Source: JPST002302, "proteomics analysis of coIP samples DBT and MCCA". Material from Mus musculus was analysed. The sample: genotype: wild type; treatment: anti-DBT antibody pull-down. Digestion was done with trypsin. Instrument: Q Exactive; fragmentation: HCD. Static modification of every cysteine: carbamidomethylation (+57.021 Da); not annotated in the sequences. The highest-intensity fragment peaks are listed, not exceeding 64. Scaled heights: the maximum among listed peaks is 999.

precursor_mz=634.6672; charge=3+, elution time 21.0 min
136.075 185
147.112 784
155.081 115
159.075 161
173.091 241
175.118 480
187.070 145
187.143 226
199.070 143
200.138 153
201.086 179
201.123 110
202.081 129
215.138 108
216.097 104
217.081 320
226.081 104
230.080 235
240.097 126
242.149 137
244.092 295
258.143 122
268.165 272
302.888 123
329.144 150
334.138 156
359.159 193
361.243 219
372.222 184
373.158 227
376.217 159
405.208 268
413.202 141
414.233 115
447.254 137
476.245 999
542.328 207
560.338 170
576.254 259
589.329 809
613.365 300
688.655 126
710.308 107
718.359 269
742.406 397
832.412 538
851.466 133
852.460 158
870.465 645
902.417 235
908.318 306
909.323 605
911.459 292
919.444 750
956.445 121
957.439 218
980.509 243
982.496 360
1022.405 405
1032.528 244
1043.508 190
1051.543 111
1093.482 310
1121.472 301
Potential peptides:
#1 KATLQAEQLSNELATER (prob. 99%)
Modified residues: none | Chemical formula: C79H136N24O30 | Monoisotopic mass: 1900.9854 Da | Cleavages seen: 11 of 16 | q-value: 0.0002 | From protein: Myosin-11 (Myh11, O08638) | Organism: Mus musculus | Precursor neutral mass: 1900.980 Da | Stretches of unproven order: K1-A2, T3-Q5, N11-E12, T15-E16
Peaks accounted for: [(175.118, "y1"), (200.138, "b2"), (329.144, "internal QAE"), (405.208, "y3"), (414.233, "internal ATLQ"), (476.245, "y4"), (542.328, "b5"), (589.329, "y5"), (613.365, "b6"), (742.406, "b7"), (832.412, "y7"), (852.460, "b8-H2O"), (870.465, "b8"), (902.417, "y8-NH3"), (919.444, "y8"), (1032.528, "y9")]